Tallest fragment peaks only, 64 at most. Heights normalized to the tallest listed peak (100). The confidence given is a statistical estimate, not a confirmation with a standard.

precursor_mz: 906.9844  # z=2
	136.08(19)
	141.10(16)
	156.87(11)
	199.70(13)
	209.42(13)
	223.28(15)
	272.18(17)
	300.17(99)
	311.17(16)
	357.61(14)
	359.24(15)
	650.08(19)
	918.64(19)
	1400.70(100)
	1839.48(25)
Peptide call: LWLPVNLTWADLEDK (weak)
Precursor neutral mass: 1811.954 Da
What each peak is:
	136.08(19) <n/a>
	141.10(16) <n/a>
	156.87(11) <n/a>
	199.70(13) <n/a>
	209.42(13) <n/a>
	223.28(15) <n/a>
	272.18(17) <a(2)>
	300.17(99) <b(2)>
	311.17(16) <int. PVN>
	357.61(14) <n/a>
	359.24(15) <n/a>
	650.08(19) <n/a>
	918.64(19) <n/a>
	1400.70(100) <y(12)>
	1839.48(25) <n/a>

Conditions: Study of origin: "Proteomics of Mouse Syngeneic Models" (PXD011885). The analysed material came from Mus musculus. Sample conditions: strain: 4T1; tumor type: breast cancer; extract: membrane-enriched fraction. Proteolysis was carried out with trypsin. Instrument: Q Exactive (fragmentation by HCD).